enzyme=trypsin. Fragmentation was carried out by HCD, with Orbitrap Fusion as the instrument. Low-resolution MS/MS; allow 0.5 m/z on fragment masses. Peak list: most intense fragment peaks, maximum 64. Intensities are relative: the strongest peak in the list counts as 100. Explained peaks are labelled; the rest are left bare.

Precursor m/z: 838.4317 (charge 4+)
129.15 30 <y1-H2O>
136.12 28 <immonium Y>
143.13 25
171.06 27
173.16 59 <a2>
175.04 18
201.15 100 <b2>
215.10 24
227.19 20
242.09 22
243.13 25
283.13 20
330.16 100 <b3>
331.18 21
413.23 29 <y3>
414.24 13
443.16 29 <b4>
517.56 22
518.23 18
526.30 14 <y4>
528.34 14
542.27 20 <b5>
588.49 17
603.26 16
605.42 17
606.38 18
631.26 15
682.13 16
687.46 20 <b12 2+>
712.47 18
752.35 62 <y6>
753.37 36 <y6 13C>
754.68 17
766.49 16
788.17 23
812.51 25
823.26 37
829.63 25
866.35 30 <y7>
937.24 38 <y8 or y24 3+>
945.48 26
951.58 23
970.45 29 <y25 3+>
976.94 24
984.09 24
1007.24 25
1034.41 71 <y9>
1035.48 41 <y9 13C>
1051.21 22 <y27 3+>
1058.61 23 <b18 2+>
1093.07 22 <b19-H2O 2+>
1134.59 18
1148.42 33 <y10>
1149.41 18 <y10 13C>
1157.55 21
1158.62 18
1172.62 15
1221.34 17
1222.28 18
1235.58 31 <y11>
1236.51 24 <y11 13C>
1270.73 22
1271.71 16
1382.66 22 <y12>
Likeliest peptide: AEEIVASNPEK(+42.01)YLLLQQFSNPANPEIHEK (low)